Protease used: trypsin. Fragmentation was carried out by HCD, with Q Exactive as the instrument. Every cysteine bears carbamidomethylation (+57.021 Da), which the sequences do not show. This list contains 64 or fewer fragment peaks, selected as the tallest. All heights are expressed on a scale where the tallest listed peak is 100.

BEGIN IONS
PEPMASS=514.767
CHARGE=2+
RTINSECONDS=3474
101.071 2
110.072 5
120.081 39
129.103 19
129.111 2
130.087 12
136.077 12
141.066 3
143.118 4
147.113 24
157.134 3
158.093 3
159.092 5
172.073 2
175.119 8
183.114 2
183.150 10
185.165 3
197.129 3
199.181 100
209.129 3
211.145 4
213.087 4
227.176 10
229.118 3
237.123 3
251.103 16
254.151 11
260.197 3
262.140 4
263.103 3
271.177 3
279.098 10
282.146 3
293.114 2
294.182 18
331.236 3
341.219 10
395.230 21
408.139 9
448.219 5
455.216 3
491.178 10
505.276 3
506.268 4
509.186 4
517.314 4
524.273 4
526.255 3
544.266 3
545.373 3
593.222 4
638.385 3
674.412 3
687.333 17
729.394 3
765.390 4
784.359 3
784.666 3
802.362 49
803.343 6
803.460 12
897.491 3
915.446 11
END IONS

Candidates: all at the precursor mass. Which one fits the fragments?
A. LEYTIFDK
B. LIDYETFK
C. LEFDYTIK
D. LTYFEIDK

Selected: B, LIDYETFK. Tally of matched b and y ions: 3 for A, 8 for B, 3 for C and 3 for D.

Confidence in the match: almost certain, 99%
Fragment assignments:
120.081: F immonium
129.103: y1-H2O
130.087: y1-NH3
136.077: Y immonium
147.113: y1
199.181: a2
227.176: b2
229.118: int(ID)
251.103: int(DY-CO)
279.098: int(DY)
293.114: int(YE)
294.182: y2
395.230: y3
408.139: int(DYE)
509.186: int(DYET)
524.273: y4
687.333: y5
784.359: y6-H2O
802.362: y6
915.446: y7